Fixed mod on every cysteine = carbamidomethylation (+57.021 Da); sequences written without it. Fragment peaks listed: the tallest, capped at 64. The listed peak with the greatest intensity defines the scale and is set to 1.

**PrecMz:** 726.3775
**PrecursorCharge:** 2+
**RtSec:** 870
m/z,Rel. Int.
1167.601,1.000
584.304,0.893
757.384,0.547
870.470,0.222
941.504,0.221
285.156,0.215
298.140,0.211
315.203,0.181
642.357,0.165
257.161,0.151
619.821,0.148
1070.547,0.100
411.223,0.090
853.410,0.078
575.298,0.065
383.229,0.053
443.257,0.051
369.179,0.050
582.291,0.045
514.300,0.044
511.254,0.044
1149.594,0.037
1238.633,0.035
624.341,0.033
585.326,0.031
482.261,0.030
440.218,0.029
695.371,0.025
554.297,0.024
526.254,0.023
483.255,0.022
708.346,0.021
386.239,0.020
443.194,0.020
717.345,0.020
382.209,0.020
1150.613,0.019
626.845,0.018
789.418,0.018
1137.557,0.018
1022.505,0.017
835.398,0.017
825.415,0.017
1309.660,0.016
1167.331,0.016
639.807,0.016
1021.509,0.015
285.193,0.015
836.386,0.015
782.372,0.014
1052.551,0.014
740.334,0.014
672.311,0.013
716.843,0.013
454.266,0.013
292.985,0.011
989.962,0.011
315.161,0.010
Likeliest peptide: AAAAPEAIN[Deamidated]GAAGAPAK, probability 99%
Modifications: deamidation on N9 | Formula: C62H102N18O22 | Monoisotopic mass: 1450.7416 Da | Cleavages seen: 12 of 16 | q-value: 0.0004 | From protein: Uncharacterized protein (MXAN_5512, Q1D118) | Organism: Myxococcus xanthus | Precursor neutral mass: 1450.740 Da
Matched peaks: a4 (257.161) | b4 (285.156) | int APE (298.140) | y3 (315.203) | int AAPE (369.179) | b5 (382.209) | y4 (386.239) | int PEAI (411.223) | y5 (443.257) | a6 (483.255) | b6 (511.254) | y6 (514.300) | int PEAIN[Deamidated] (526.254) | a7 (554.297) | y13-H2O++ (575.298) | b7 (582.291) | y13++ (584.304) | y14++ (619.821) | y8 (642.357) | b8 (695.371) | y9 (757.384) | y10 (870.470) | y11 (941.504) | y12-H2O (1052.551) | y12 (1070.547) | b14 (1137.557) | y13-H2O (1149.594) | y13 (1167.601) | y14 (1238.633) | y15 (1309.660)

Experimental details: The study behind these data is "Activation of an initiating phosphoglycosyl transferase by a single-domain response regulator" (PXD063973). Sample origin: Myxococcus xanthus DK 1622. Sample details: strain: DK1622 background; material: cells. Enzyme used for proteolysis: trypsin. MS/MS on Orbitrap Exploris 480, fragmentation by HCD.